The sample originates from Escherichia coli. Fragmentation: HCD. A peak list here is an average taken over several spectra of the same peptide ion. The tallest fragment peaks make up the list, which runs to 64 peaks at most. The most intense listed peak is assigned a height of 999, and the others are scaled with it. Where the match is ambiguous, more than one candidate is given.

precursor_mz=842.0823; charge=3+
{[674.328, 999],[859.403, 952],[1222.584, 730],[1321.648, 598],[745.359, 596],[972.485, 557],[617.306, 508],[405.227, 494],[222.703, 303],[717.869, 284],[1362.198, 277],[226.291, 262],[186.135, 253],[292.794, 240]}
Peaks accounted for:
  405.227 y3 +VMR
  617.306 y5 +PD
  674.328 y6 +G
  745.359 y7 +A
  1222.584 b12
  1321.648 b13 +V
Assignment: ARDFLYAGAEAGVMVLN(deam)AGPDVMR [90%]
Elemental formula: C110H174N30O34S2 | Share of listed intensity explained: 56% | Taxon: Escherichia coli | Order taken from the database: A1-G12, M14-N17, P20-D21, V22-R24